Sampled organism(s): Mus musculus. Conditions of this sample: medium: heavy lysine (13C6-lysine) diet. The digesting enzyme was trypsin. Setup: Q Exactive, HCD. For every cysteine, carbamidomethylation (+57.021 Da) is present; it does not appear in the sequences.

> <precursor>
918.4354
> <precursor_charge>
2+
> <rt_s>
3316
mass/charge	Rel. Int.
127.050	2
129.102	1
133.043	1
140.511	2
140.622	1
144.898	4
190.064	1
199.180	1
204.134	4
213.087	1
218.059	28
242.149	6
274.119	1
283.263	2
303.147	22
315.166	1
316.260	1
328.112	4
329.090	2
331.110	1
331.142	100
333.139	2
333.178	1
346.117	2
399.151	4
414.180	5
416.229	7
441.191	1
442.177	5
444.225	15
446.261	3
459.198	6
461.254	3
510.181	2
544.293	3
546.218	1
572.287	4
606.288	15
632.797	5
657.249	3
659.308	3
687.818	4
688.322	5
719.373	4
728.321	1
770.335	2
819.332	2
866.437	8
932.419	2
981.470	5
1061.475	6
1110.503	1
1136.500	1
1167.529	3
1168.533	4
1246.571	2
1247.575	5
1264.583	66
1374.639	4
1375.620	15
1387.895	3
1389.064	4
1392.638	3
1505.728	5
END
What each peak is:
204.13,y2
333.18,y3
446.26,y4
606.29,y5
719.37,y6
866.44,y7
981.47,y8
1110.50,y9
1167.53,y10
1264.58,y11
632.80,y11++
1392.64,y12
1505.73,y13
218.06,b2
331.14,b3
444.23,b4
572.29,b5
129.10,y1-H2O
315.17,y3-H2O
1246.57,y11-H2O
1247.58,y11-NH3
1374.64,y12-H2O
1375.62,y12-NH3
687.82,y12-H2O++
688.32,y12-NH3++
133.04,a1
190.06,a2
303.15,a3
416.23,a4
544.29,a5
242.15,IQ internal
274.12,LC internal
399.15,PGED internal
546.22,PGEDF internal
1168.53,y10 isotope
Shortlist: {"CGIIQPGEDFLCLEGK": "99%"}
Modified residues: only the fixed ones; Chemical formula: C79H126N20O26S2; Theoretical neutral mass: 1834.8594 Da; Precursor error: -1.7 ppm; Protein: Calcium-transporting ATPase (Atp2b3, Q0VF55); Location: 719-734; Precursor neutral mass: 1834.856 Da